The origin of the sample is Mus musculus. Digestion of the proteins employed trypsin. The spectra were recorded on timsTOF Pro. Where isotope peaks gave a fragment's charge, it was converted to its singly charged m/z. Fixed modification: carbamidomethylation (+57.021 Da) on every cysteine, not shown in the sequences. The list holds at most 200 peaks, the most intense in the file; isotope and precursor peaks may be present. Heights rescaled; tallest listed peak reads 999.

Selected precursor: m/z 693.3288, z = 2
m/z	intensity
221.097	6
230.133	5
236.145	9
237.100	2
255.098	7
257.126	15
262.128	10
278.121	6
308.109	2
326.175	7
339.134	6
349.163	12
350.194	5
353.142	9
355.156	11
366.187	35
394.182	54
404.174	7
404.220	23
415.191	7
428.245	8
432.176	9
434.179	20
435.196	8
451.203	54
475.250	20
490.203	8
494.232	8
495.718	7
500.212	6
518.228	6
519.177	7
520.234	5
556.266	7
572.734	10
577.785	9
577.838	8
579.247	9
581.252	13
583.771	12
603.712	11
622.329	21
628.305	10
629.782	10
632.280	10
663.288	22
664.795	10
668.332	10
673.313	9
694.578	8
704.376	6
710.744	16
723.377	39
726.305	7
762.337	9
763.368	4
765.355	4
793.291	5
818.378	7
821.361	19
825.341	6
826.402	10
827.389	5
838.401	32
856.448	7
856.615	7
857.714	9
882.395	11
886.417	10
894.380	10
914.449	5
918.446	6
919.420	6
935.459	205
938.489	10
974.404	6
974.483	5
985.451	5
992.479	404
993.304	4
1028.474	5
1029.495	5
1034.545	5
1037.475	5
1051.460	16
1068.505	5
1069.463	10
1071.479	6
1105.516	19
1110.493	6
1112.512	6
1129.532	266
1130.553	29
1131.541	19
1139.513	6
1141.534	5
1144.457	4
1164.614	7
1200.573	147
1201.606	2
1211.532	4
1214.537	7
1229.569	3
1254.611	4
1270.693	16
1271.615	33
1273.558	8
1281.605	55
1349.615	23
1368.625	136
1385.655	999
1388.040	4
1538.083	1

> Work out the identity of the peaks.
404.220 [y4], 622.329 [y6 +FA], 723.377 [y7 +T], 838.401 [y8 +D], 935.459 [y9 +P], 992.479 [y10 +G], 1129.532 [y11 +H], 1200.573 [y12 +A], 1271.615 [y13 +A], 257.126 [b3 +NAA], 394.182 [b4 +H], 451.203 [b5 +G], 663.288 [b7 +PD], 1069.463 [b11], 1211.532 [b13 +AA], 821.361 [y8-NH3], 974.483 [y10-H2O], 1112.512 [y11-NH3], 556.266 [y11-H2O²⁺], 434.179 [b5-NH3], 894.380 [b9-NH3], 1051.460 [b11-H2O], 366.187 [a4], 1385.655 [parent]

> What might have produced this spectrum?
NAAHGPDTFASAAR
Match confidence: 99%

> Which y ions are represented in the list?
y4, y6, y7, y8, y9, y10, y11, y12 and y13.